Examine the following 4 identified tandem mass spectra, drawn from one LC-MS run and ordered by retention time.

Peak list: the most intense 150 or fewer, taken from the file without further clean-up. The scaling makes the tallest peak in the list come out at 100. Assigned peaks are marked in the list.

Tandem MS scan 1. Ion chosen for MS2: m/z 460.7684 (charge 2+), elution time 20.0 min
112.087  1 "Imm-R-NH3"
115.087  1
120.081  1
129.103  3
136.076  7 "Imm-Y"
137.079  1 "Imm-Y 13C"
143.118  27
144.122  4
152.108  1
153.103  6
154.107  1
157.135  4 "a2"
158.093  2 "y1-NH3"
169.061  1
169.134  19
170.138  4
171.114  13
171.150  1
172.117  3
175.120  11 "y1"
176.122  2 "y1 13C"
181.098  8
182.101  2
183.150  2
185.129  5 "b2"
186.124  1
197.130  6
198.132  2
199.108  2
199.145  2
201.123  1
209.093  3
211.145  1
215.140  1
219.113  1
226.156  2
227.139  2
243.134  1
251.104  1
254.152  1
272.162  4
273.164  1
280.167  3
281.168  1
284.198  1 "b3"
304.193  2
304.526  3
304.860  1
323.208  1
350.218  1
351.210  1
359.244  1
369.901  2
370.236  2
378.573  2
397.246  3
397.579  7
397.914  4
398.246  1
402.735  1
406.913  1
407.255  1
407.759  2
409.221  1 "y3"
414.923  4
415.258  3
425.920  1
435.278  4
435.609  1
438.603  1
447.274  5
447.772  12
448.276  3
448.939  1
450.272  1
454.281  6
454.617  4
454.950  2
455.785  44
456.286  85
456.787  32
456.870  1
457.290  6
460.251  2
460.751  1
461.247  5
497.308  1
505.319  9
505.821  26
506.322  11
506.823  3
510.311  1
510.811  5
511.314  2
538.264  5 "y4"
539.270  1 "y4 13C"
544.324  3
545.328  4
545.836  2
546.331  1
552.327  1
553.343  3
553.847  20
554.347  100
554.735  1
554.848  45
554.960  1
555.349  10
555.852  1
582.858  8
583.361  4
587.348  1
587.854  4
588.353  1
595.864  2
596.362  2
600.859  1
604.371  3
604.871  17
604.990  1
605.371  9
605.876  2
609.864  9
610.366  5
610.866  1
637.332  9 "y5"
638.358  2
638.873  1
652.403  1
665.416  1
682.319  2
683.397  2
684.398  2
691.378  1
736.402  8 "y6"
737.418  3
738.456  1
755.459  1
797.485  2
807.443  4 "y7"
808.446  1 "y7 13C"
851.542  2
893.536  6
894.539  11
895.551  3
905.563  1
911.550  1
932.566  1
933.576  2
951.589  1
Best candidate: LAVVEYAR 0.85
Modifications: none | Elemental formula: C42H69N11O12 | Precursor error: +10.3 ppm | Cleavages seen: 6 of 7 | Precursor neutral mass: 919.522 Da | Peptide ends: one end was not made by the enzyme

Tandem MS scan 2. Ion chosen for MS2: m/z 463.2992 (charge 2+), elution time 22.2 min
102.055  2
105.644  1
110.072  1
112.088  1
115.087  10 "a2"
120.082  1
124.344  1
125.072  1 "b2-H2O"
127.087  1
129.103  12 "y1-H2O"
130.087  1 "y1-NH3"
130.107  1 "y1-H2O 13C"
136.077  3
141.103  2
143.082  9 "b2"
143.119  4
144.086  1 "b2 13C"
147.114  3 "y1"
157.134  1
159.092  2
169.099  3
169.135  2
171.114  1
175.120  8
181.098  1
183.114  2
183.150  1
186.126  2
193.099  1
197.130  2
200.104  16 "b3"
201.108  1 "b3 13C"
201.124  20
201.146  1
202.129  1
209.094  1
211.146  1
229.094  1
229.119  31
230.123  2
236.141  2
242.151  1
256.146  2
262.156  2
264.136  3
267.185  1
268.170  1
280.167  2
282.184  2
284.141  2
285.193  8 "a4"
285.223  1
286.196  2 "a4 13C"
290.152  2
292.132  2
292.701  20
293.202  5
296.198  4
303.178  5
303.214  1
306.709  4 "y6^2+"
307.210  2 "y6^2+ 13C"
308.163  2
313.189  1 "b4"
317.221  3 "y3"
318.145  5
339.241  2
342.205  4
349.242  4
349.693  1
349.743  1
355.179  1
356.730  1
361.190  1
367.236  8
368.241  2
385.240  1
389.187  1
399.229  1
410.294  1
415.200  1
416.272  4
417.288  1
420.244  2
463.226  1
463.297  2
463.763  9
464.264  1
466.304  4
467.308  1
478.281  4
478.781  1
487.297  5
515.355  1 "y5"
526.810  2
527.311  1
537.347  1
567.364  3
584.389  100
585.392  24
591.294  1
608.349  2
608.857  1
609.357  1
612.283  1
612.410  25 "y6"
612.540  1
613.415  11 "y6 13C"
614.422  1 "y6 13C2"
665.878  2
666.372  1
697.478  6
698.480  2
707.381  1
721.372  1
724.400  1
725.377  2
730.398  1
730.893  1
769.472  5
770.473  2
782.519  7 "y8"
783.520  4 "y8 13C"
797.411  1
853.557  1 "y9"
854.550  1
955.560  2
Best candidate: AAGLPVVAVK with an M+1 precursor 0.95
Modifications: none | Elemental formula: C43H77N11O11 | Cleavages seen: 7 of 9 | Precursor neutral mass: 924.584 Da (M+1 peak)

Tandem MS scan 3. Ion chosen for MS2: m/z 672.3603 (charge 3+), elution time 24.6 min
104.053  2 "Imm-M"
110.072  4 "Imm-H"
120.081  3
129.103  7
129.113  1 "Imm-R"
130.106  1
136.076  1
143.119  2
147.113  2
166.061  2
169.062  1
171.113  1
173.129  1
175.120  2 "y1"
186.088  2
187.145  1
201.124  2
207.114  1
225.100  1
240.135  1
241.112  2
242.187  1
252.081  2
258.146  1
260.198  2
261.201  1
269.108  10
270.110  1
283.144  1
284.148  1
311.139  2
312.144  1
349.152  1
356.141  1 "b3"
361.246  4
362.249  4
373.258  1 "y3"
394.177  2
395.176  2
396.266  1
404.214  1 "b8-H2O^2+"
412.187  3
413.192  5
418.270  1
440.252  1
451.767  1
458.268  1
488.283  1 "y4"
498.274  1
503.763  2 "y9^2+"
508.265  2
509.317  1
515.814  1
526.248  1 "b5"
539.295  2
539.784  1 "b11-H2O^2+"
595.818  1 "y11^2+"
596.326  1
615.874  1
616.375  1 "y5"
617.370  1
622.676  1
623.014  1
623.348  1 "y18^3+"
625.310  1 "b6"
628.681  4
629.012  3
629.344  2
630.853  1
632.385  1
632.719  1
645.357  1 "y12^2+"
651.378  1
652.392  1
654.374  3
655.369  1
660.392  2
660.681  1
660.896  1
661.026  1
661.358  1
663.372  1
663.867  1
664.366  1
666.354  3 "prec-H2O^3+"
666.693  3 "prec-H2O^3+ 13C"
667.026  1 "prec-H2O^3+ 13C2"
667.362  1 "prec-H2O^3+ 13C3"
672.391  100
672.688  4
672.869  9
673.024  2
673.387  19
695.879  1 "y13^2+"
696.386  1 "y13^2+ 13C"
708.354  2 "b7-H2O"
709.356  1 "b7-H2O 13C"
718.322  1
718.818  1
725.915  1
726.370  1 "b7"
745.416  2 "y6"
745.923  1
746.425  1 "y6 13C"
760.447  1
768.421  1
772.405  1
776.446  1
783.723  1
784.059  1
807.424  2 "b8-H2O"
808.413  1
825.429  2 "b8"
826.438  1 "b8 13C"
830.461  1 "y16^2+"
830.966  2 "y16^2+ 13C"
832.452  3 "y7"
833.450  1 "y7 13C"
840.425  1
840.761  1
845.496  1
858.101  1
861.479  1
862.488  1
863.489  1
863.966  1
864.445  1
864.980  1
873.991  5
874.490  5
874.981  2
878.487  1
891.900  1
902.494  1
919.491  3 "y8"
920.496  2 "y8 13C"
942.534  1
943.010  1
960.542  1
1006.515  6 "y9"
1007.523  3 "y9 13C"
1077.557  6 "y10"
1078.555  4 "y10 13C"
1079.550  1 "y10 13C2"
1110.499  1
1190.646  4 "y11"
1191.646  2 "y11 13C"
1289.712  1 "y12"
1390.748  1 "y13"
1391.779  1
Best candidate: M[Oxidation]HAGIVTVLASSSEKDVVR 0.90 or MH[Oxidation]AGIVTVLASSSEKDVVR 0.05
Too few site-determining ions to place the modification firmly.
Modifications: oxidation on M1 | Elemental formula: C85H147N25O29S | Precursor error: +3.6 ppm | Cleavages seen: 15 of 18 | Precursor neutral mass: 2014.059 Da | Peptide ends: one end was not made by the enzyme

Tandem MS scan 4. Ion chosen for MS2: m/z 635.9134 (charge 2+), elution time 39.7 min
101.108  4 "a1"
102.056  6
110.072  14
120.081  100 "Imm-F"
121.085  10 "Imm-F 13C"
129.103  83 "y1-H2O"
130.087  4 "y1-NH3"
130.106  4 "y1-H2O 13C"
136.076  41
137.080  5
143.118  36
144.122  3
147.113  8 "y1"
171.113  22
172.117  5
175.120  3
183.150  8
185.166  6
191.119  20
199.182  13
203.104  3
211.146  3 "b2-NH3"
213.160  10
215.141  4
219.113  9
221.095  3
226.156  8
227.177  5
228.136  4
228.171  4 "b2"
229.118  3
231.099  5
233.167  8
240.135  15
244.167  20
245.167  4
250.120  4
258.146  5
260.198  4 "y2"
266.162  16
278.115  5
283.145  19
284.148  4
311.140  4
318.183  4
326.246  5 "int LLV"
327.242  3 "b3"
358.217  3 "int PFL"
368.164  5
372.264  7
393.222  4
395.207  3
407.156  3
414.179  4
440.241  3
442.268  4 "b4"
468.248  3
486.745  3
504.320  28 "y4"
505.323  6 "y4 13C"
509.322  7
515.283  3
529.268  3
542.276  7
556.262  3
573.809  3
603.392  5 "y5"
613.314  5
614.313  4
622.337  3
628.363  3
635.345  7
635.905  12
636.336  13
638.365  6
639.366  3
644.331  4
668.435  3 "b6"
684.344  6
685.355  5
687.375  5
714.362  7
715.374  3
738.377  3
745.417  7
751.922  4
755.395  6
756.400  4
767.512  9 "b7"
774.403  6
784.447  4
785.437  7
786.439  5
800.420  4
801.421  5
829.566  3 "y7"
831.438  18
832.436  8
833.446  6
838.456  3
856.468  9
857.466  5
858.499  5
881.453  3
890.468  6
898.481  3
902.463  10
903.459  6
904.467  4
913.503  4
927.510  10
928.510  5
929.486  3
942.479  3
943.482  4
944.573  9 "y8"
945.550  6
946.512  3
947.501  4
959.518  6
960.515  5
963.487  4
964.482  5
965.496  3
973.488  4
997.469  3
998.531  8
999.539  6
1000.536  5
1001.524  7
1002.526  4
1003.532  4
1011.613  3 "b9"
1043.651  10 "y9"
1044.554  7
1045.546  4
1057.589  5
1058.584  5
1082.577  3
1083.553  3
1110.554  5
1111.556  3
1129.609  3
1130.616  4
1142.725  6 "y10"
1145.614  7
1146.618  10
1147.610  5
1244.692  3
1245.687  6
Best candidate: KVVDLLVPFLK 0.90
Modifications: none | Elemental formula: C63H107N13O14 | Precursor error: +4.9 ppm | Cleavages seen: 8 of 10 | Precursor neutral mass: 1269.812 Da | Peptide ends: one end was not made by the enzyme

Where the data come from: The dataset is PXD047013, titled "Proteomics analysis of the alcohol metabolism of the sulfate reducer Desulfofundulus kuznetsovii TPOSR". Sample organism: Desulfofundulus sp. TPOSR. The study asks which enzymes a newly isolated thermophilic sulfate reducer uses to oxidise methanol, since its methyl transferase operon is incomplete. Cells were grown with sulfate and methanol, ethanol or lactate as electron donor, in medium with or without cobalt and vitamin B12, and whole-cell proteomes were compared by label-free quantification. Recorded for this sample: strain: TPOSR (DSM 110707); genome: GCF_011393055.1; material: cells; treatment: lactate (20 mM) as electron donor; time: mid-exponential phase. Proteins were digested with trypsin. The fragmentation method was HCD, and the measurements were made on Orbitrap Exploris 480.